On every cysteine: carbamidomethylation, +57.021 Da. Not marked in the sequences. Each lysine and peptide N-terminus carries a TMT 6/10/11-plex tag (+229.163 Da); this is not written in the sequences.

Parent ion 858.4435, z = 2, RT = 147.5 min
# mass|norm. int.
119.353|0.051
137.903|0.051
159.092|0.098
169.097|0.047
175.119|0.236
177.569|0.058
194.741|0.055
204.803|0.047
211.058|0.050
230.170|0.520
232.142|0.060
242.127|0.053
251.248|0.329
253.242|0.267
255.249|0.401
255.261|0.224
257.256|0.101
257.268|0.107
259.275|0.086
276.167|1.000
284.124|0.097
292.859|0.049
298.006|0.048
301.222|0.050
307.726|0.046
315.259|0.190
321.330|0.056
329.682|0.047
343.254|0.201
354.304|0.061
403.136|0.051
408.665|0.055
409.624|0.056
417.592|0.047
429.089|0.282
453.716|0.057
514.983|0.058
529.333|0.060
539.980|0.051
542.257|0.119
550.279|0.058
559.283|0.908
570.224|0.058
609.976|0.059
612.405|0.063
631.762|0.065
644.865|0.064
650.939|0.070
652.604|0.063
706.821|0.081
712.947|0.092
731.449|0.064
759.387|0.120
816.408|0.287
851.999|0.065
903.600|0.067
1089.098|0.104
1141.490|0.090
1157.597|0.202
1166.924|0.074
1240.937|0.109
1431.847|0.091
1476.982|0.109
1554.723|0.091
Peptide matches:
1) LWDDGIIDPADTR (confidence 0.99)
Calculated monoisotopic mass: 1714.8729 Da
Bond coverage: 7 of 12
Species: Cyprinodon variegatus
Order not shown by the fragments: I6-D8, P9-D11
Explained peaks: Imm-W at 159.092, y1 at 175.119, cleaved tag at 230.170, y2 at 276.167, int DPA at 284.124, a1 at 315.259, b1 at 343.254, b2 at 529.333, y5-NH3 at 542.257, y5 at 559.283, b4 at 759.387, b5 at 816.408, b8 at 1157.597

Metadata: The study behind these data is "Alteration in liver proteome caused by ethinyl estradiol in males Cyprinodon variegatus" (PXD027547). The sample analysed here came from Cyprinodon variegatus. Recorded for this sample: run type: fraction series; material: liver; sex: male; TMT mix: 5 ethinyl estradiol 100 ng/L pools and 5 solvent control (DMSO) pools; time: 7 days exposure. Proteolysis: trypsin. Run on LTQ Orbitrap Elite.